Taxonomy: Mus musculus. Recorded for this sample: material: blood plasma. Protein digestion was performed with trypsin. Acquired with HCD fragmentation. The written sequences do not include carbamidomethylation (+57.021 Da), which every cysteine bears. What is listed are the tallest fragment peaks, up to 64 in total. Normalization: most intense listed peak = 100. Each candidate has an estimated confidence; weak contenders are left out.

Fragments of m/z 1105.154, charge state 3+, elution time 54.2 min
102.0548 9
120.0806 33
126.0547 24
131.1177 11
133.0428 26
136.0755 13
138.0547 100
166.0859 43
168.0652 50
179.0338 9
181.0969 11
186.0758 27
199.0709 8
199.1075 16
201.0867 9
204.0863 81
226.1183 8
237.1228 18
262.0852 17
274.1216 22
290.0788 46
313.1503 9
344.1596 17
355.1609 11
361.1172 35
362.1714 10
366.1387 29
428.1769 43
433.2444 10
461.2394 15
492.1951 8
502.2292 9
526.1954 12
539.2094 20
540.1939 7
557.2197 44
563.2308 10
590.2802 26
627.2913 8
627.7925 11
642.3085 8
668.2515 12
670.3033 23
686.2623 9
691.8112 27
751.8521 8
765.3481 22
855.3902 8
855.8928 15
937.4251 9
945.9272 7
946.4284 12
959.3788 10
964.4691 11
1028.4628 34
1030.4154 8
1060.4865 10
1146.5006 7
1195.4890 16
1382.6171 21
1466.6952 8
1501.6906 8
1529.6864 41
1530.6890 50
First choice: LCM(+15.99)AALSHQPQEFPTYVEPTNDEICEAF (90%)
Calculated monoisotopic mass: 3312.4414 Da
Matched intensity: 56%
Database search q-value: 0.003
Protein's organism: Mus musculus
Observed mass: 3312.440 Da
Cleavage: one end was not made by the enzyme
Annotation: y1 at 166.09; y2 at 237.12; y4 at 526.20; y10 at 1195.49; b2 at 274.12; b4 at 492.20; b5 at 563.23; b9 at 1028.46; b11^2+ at 627.29; b12 at 1382.62; b12^2+ at 691.81; b13 at 1529.69; b13^2+ at 765.35; b16^2+ at 945.93; b9-CH4SO at 964.47; b15-H2O^2+ at 855.39; a13 at 1501.69; internal-PTN at 313.15; internal-PTY-H2O at 344.16; internal-PQE at 355.16; internal-CEA at 361.12; internal-PTY at 362.17; internal-PTND at 428.18; internal-PTYV at 461.24; internal-PQEF at 502.23; internal-PTNDE at 557.22; internal-PTYVE at 590.28; internal-PTNDEI at 670.30; imm(E) at 102.05; imm(F) at 120.08; imm(C(cam)) at 133.04; imm(Y) at 136.08; b11^2+ 13C at 627.79; b15-H2O^2+ 13C at 855.89; b16^2+ 13C at 946.43; b13 13C at 1530.69